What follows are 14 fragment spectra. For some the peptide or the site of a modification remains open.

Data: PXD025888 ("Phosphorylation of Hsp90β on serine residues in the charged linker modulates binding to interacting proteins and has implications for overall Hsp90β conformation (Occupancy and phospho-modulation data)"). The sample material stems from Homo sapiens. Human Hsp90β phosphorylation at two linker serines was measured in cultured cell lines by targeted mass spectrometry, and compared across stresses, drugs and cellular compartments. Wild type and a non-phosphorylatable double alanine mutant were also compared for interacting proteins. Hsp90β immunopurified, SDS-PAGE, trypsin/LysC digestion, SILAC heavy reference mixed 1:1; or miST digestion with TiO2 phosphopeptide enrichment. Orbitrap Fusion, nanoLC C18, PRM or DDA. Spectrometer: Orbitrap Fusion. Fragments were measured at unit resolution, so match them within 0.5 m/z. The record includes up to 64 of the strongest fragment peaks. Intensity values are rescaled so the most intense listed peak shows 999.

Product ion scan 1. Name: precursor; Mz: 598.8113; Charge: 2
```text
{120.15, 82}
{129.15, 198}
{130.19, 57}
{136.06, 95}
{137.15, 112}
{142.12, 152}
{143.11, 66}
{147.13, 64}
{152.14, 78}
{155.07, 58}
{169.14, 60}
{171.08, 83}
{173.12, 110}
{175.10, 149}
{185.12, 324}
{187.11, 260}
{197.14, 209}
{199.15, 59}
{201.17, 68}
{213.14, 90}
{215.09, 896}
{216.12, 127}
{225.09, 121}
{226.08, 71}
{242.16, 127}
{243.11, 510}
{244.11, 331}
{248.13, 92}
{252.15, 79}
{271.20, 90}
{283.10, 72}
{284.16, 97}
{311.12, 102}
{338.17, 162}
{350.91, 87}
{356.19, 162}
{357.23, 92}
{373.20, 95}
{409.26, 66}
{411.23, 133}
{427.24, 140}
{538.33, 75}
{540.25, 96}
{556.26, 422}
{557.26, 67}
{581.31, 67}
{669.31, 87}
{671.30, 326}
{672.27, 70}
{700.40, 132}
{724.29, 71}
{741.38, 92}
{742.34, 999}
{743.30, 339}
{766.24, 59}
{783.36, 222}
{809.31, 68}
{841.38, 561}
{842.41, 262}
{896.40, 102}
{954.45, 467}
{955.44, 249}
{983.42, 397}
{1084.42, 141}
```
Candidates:
* EILVADEQNR(+10), almost certain, 99%
Modified residues: a heavy SILAC label on R10
Error: +0.7 ppm
Fragment matches:
  185.12 y1
  427.24 y3
  556.26 y4
  671.30 y5
  742.34 y6
  841.38 y7
  954.45 y8
  243.11 b2
  356.19 b3
  409.26 y3-18
  538.33 y4-18
  724.29 y6-18
  225.09 b2-18
  338.17 b3-18
  215.09 a2
  557.26 y4 M+1
  672.27 y5 M+1
  743.30 y6 M+1
  842.41 y7 M+1
  955.44 y8 M+1

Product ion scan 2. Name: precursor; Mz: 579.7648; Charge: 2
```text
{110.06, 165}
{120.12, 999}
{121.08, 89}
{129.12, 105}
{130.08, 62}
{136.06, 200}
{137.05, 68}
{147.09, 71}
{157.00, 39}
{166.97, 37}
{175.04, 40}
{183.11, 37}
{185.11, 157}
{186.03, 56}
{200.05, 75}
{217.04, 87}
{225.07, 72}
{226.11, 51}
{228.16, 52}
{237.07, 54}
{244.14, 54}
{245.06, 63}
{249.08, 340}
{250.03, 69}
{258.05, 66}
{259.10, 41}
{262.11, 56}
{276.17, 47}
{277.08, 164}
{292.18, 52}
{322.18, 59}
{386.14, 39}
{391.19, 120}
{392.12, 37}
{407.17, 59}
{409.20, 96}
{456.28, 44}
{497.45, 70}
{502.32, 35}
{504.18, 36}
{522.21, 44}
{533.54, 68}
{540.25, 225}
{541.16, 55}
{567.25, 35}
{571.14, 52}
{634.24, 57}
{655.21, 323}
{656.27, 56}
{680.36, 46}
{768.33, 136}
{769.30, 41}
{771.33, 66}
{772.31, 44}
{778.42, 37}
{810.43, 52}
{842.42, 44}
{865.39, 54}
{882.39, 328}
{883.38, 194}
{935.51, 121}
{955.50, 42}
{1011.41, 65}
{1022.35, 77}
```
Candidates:
* FENLDMSHR(+10), almost certain, 99%
Modified residues: a heavy SILAC label on R9
Error: -1.1 ppm
Fragment matches:
  185.11 y1
  322.18 y2
  409.20 y3
  540.25 y4
  655.21 y5
  768.33 y6
  882.39 y7
  1011.41 y8
  277.08 b2
  391.19 b3
  504.18 b4
  522.21 y4-18
  865.39 y7-17
  249.08 a2
  110.06 imm(H)
  541.16 y4 M+1
  656.27 y5 M+1
  769.30 y6 M+1
  883.38 y7 M+1

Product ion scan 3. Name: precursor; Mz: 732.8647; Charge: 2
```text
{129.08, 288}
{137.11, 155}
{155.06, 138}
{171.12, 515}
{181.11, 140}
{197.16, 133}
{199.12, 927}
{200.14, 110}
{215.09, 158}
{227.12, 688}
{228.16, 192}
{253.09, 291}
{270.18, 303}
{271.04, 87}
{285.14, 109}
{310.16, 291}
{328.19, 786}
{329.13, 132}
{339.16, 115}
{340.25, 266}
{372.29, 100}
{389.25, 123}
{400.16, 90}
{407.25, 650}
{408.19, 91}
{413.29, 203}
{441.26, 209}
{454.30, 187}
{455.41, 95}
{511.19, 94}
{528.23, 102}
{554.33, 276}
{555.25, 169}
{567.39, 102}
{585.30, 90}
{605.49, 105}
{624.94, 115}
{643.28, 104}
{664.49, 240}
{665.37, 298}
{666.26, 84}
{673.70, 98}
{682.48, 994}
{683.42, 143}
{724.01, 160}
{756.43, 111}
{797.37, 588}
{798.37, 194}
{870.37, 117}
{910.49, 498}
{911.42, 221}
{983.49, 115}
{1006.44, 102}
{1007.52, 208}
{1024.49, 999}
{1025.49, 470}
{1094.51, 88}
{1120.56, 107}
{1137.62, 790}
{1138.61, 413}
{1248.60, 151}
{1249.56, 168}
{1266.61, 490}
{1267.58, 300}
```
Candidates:
* TPELNLDQFHDK(+8), almost certain, 99%
Modified residues: a heavy SILAC label on K12
Error: +0.8 ppm
Fragment matches:
  155.06 y1
  270.18 y2
  407.25 y3
  554.33 y4
  797.37 y6
  910.49 y7
  1024.49 y8
  1137.62 y9
  1266.61 y10
  199.12 b2
  328.19 b3
  441.26 b4
  137.11 y1-18
  389.25 y3-18
  665.37 y5-17
  1007.52 y8-17
  1120.56 y9-17
  1248.60 y10-18
  181.11 b2-18
  310.16 b3-18
  171.12 a2
  413.29 a4
  682.48 y5 or y11^2+
  724.01 precursor-18^2+
  408.19 y3 M+1
  666.26 y5-17 M+1
  798.37 y6 M+1
  1025.49 y8 M+1
  1138.61 y9 M+1
  1267.58 y10 M+1

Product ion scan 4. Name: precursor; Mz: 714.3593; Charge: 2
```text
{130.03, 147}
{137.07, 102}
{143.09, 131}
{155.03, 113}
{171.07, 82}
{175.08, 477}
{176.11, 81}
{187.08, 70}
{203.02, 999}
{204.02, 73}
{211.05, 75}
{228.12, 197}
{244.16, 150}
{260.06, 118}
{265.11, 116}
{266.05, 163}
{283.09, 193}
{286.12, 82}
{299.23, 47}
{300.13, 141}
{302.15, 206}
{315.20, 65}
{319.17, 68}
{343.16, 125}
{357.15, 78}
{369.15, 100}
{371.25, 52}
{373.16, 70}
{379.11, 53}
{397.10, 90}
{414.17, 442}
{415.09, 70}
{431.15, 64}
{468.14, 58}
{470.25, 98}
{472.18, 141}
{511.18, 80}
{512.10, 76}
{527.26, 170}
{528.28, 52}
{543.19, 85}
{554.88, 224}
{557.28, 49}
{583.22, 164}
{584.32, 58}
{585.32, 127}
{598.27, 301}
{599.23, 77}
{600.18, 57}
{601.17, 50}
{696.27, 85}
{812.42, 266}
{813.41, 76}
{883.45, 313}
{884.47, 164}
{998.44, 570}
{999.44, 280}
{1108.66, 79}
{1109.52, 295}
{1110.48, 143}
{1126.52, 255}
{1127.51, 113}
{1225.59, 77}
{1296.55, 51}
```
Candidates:
* MAVQDAVDALMQK(+8), almost certain, 99%
Modified residues: a heavy SILAC label on K13
Error: +0.1 ppm
Fragment matches:
  155.03 y1
  283.09 y2
  414.17 y3
  527.26 y4
  598.27 y5
  357.15 y6^2+
  812.42 y7
  883.45 y8
  998.44 y9
  1126.52 y10
  1225.59 y11
  1296.55 y12
  203.02 b2
  302.15 b3
  137.07 y1-18
  265.11 y2-18
  266.05 y2-17
  397.10 y3-17
  696.27 y6-17
  1108.66 y10-18
  1109.52 y10-17
  554.88 y10-18^2+
  175.08 a2
  415.09 y3 M+1
  884.47 y8 M+1
  999.44 y9 M+1
  1110.48 y10-17 M+1

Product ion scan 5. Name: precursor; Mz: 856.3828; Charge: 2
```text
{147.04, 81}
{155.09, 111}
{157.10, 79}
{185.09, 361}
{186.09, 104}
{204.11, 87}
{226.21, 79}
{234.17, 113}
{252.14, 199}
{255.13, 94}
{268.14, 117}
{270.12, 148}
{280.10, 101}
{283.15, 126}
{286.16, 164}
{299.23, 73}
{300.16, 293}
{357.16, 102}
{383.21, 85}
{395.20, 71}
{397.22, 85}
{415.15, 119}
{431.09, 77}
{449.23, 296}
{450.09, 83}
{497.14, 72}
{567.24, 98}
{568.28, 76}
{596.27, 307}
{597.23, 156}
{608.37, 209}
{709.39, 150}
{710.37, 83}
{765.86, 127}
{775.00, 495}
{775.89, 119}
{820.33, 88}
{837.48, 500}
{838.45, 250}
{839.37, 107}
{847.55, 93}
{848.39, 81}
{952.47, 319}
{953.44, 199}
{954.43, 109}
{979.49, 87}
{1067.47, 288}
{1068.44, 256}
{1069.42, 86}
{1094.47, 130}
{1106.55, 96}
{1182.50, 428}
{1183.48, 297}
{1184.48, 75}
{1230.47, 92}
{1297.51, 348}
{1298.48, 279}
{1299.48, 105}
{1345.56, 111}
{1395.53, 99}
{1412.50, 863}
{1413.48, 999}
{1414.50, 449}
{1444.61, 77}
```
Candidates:
* YK(+8)DDDDDQLFYTR(+10), almost certain, 99%
Modified residues: a heavy SILAC label on K2 and a heavy SILAC label on R13
Error: +1.1 ppm
Fragment matches:
  185.09 y1
  286.16 y2
  449.23 y3
  596.27 y4
  709.39 y5
  837.48 y6
  952.47 y7
  1067.47 y8
  1182.50 y9
  1297.51 y10
  1412.50 y11
  775.00 y12^2+
  300.16 b2
  415.15 b3
  268.14 y2-18
  431.09 y3-18
  1395.53 y11-17
  765.86 y12-18^2+
  283.15 b2-17
  397.22 b3-18
  847.55 precursor-18^2+
  450.09 y3 M+1
  597.23 y4 M+1
  710.37 y5 M+1
  838.45 y6 M+1
  953.44 y7 M+1
  1183.48 y9 M+1
  1298.48 y10 M+1

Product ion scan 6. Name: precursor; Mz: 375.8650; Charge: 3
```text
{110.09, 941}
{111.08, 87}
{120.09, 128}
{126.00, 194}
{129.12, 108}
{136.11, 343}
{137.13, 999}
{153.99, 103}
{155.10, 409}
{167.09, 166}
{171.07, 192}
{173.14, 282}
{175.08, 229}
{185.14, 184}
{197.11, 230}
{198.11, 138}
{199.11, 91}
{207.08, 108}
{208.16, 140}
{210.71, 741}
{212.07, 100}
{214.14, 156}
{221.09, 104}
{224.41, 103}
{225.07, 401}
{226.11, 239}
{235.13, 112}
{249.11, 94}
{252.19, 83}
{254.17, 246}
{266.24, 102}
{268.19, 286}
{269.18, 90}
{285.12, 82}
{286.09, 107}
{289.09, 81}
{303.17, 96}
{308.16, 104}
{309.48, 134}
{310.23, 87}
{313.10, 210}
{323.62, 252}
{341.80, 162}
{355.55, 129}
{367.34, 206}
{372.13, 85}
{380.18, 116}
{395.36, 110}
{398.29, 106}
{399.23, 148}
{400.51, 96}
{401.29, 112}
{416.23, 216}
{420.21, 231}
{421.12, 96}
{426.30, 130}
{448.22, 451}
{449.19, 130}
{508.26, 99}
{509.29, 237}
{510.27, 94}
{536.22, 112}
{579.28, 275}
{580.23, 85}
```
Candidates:
* QSLSHM(ox)LSAK(+8), almost certain, 99%
Modified residues: oxidation on M6 and a heavy SILAC label on K10
Error: -0.7 ppm
Fragment matches:
  155.10 y1
  313.10 y3
  426.30 y4
  416.23 b4
  137.13 y1-18
  399.23 y7^2+ or b4-17
  110.09 imm(H)

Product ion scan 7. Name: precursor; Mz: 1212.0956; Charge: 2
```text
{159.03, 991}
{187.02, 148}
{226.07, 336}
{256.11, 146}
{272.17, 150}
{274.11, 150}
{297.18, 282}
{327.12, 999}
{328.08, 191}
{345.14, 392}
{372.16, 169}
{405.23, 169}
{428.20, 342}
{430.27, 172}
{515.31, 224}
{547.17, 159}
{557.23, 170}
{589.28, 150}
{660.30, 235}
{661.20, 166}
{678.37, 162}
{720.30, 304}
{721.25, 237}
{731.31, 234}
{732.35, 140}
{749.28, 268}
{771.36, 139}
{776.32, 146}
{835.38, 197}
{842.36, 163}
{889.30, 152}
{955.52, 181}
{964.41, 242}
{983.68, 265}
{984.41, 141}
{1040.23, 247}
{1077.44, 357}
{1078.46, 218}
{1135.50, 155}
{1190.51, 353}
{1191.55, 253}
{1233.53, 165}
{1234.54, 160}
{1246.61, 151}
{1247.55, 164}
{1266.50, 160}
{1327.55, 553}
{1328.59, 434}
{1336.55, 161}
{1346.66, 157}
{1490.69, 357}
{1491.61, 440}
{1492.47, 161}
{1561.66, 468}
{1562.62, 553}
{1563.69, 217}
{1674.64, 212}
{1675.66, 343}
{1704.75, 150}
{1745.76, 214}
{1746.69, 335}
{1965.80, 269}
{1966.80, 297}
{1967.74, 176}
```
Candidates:
* ASWIGYAIAYHLLEDYEMAAK(+8), almost certain, 99%
Modified residues: a heavy SILAC label on K21
Error: +0.3 ppm
Fragment matches:
  226.07 y2
  297.18 y3
  428.20 y4
  557.23 y5
  720.30 y6
  835.38 y7
  964.41 y8
  1077.44 y9
  1190.51 y10
  1327.55 y11
  1490.69 y12
  1561.66 y13
  1674.64 y14
  1745.76 y15
  1965.80 y17
  983.68 y17^2+
  1040.23 y18^2+
  345.14 b3
  515.31 b5
  678.37 b6
  749.28 b7
  1233.53 b11
  1346.66 b12
  327.12 b3-18
  660.30 b6-18
  731.31 b7-18
  430.27 a4
  732.35 b7-18 M+1
  1191.55 y10 M+1
  1234.54 b11 M+1
  1328.59 y11 M+1
  1562.62 y13 M+1
  1966.80 y17 M+1

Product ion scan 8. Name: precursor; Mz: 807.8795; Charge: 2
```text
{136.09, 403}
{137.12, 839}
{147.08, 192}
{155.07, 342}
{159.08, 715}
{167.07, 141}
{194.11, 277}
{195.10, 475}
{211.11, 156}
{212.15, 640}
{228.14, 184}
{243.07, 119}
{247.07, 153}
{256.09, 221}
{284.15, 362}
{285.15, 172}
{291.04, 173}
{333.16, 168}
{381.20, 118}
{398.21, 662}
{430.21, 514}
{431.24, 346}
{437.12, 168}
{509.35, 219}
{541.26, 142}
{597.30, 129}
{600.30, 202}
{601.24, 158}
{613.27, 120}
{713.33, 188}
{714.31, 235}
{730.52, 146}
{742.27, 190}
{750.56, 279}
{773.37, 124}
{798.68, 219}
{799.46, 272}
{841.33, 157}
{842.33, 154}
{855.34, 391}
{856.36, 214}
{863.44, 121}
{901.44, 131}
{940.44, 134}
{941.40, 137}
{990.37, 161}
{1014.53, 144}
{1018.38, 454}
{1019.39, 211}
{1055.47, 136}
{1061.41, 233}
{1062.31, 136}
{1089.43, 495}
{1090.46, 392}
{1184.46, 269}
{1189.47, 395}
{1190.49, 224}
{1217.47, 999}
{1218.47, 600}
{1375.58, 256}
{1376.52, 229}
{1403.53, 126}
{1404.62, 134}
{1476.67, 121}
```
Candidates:
* DSER(+10)DELYAQWGK(+8), almost certain, 99%
Modified residues: a heavy SILAC label on R4 and a heavy SILAC label on K13
Error: +0.2 ppm
Fragment matches:
  155.07 y1
  212.15 y2
  398.21 y3
  597.30 y5
  437.12 y7^2+
  750.56 y12^2+
  613.27 b5
  742.27 b6
  855.34 b7
  1018.38 b8
  1089.43 b9
  1217.47 b10
  1403.53 b11
  137.12 y1-18
  194.11 y2-18
  195.10 y2-17
  990.37 a8
  1061.41 a9
  1375.58 a11
  798.68 precursor-18^2+
  136.09 imm(Y)
  159.08 imm(W)
  1019.39 b8 M+1
  1090.46 b9 M+1
  1218.47 b10 M+1
  1404.62 b11 M+1

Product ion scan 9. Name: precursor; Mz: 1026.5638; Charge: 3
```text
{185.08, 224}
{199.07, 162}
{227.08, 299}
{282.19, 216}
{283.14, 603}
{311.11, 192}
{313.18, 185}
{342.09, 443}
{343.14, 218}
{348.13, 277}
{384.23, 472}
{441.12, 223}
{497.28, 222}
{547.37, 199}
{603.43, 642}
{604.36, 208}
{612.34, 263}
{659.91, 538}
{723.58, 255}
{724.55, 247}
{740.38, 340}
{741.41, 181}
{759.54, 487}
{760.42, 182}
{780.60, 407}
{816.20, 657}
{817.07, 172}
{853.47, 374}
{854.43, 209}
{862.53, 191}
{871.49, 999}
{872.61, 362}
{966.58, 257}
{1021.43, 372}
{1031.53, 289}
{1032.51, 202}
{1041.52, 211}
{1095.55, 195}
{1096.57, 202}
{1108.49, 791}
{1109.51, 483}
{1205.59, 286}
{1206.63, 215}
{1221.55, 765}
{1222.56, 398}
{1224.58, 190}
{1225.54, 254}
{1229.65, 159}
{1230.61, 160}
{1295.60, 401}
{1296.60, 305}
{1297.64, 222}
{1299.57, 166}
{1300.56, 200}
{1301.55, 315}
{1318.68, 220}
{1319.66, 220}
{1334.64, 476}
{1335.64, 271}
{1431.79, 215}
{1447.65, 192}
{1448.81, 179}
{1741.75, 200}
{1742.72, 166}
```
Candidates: unassigned

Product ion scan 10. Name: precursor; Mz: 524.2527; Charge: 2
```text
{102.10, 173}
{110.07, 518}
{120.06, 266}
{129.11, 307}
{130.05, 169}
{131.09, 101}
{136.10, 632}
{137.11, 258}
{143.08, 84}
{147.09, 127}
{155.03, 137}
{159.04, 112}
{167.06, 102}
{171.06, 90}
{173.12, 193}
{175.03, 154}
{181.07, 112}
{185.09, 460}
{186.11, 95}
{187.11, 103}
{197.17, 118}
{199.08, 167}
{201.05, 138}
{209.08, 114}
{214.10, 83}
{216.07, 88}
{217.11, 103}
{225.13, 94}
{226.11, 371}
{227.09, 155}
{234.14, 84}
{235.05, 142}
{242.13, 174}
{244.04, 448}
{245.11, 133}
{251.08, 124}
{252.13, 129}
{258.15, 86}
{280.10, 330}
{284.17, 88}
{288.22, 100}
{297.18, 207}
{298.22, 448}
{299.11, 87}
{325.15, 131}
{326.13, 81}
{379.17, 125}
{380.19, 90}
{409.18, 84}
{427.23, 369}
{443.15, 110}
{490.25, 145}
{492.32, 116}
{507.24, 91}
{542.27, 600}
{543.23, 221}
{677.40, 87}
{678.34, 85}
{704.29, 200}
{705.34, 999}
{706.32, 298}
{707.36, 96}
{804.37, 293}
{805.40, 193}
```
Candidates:
* ENVYDELR(+10), almost certain, 99%
Modified residues: a heavy SILAC label on R8
Error: +0.0 ppm
Fragment matches:
  185.09 y1
  298.22 y2
  427.23 y3
  542.27 y4
  705.34 y5
  804.37 y6
  244.04 b2
  167.06 y1-18
  280.10 y2-18
  409.18 y3-18
  226.11 b2-18
  325.15 b3-18
  102.10 a1
  216.07 a2
  136.10 imm(Y)
  543.23 y4 M+1
  706.32 y5 M+1
  805.40 y6 M+1

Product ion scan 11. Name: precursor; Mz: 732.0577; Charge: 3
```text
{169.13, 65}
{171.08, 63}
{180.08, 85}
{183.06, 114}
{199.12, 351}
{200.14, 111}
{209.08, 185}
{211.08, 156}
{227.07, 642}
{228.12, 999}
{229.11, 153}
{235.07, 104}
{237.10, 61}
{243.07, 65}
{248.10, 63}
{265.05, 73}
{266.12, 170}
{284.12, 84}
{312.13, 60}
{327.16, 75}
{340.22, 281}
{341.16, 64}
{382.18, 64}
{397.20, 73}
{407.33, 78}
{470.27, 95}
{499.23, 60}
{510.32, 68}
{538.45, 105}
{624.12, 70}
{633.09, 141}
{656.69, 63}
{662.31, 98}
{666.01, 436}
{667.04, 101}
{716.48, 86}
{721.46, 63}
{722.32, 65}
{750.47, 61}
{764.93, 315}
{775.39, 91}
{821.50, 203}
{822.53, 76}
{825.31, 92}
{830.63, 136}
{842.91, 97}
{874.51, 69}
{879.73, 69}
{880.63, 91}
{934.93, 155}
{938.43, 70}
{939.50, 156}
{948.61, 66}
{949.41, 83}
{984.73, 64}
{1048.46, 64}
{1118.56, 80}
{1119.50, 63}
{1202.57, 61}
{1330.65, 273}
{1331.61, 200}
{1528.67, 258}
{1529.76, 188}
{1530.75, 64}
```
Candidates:
* INVPELPTPDEDNK(+8)LEVQK(+8), almost certain, 99%
Modified residues: a heavy SILAC label on K14 and a heavy SILAC label on K19
Error: +0.6 ppm
Fragment matches:
  382.18 y3
  874.51 y7
  1118.56 y9
  1330.65 y11
  666.01 y11^2+
  716.48 y12^2+
  1528.67 y13
  764.93 y13^2+
  510.32 y13^3+
  821.50 y14^2+
  934.93 y16^2+
  228.12 b2
  327.16 b3
  842.91 b15^2+
  265.05 y2-18
  266.12 y2-17
  211.08 b2-17
  1119.50 y9 M+1
  1331.61 y11 M+1
  1529.76 y13 M+1

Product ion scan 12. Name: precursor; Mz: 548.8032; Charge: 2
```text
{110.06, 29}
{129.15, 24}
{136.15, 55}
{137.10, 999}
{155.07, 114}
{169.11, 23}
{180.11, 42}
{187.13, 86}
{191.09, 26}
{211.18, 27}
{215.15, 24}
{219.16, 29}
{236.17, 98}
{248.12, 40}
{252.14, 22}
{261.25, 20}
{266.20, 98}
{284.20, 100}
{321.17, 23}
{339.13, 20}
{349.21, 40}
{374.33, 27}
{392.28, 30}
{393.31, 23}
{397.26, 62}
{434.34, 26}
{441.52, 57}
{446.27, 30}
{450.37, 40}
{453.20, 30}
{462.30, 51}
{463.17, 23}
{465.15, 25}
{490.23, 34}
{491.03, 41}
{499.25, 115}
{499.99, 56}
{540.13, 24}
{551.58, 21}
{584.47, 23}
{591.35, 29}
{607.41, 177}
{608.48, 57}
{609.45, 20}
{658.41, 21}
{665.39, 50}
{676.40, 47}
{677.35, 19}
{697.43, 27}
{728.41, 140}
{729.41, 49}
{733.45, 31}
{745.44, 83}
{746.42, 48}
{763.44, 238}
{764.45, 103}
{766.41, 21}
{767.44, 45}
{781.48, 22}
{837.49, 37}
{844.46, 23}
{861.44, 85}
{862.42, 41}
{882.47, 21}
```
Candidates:
* VK(+8)SS(ph)PLIEK(+8), more likely than not, 80%
* VK(+8)S(ph)SPLIEK(+8), less likely, 15%
Fragment matches for the first candidate:
  155.07 y1
  284.20 y2
  397.26 y3
  607.41 y5
  861.44 y7
  499.25 y8^2+
  236.17 b2
  490.23 b4
  137.10 y1-18
  266.20 y2-18
  676.40 y6-98
  763.44 y7-98
  219.16 b2-17
  392.28 b4-98
  608.48 y5 M+1
  677.35 y6-98 M+1
  764.45 y7-98 M+1
  862.42 y7 M+1

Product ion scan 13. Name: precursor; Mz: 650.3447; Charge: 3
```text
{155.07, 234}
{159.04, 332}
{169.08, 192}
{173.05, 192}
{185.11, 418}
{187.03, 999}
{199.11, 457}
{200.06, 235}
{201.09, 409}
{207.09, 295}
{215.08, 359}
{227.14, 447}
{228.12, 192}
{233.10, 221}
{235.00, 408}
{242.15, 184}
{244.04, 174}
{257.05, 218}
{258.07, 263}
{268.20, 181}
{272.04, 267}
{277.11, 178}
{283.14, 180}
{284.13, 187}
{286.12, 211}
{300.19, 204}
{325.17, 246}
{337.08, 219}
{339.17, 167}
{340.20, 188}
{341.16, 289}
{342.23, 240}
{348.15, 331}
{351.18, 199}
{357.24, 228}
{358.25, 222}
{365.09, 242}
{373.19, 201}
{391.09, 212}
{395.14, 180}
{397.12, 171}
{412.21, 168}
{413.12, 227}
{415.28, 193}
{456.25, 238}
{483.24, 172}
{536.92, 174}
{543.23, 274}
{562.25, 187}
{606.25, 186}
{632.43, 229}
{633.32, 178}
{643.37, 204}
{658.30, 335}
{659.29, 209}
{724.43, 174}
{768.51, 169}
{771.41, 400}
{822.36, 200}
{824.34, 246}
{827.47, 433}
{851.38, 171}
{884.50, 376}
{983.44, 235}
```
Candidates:
* DVAEFLYQVLIDSMGLK(+8), almost certain, 99%
Modified residues: a heavy SILAC label on K17
Error: +0.8 ppm
Fragment matches:
  155.07 y1
  268.20 y2
  325.17 y3
  456.25 y4
  543.23 y5
  658.30 y6
  771.41 y7
  884.50 y8
  215.08 b2
  286.12 b3
  415.28 b4
  562.25 b5
  397.12 b4-18
  187.03 a2

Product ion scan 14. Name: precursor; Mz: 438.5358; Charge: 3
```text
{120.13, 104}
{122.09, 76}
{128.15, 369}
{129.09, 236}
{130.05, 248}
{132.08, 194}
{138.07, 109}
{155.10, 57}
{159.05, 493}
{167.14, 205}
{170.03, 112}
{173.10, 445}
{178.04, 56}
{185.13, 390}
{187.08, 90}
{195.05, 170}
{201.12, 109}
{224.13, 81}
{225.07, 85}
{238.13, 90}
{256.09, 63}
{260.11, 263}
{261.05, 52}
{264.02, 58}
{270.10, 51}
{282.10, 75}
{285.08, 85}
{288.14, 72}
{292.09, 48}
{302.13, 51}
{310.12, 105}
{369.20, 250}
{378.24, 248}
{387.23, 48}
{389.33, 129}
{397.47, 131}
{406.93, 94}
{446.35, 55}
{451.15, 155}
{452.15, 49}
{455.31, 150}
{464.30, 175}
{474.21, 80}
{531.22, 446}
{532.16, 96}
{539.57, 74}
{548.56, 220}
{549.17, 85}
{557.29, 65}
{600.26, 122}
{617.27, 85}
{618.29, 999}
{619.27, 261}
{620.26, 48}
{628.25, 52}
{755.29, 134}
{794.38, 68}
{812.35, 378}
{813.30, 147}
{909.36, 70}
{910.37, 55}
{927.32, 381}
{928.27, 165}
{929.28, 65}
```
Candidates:
* VTWDGHSGSMAR(+10), almost certain, 99%
Modified residues: a heavy SILAC label on R12
Error: -0.2 ppm
Fragment matches:
  185.13 y1
  256.09 y2
  474.21 y4
  531.22 y5
  618.29 y6
  755.29 y7
  378.24 y7^2+
  812.35 y8
  406.93 y8^2+
  557.29 y10^2+
  201.12 b2
  167.14 y1-18
  600.26 y6-18
  794.38 y8-18
  173.10 a2
  310.12 y6^2+ or y9^3+
  369.20 b3-18 or y3-18
  455.31 b9-18^2+ or y9-18^2+
  464.30 y9^2+ or b9^2+
  927.32 y9 or b9
  159.05 imm(W)
  532.16 y5 M+1
  619.27 y6 M+1
  813.30 y8 M+1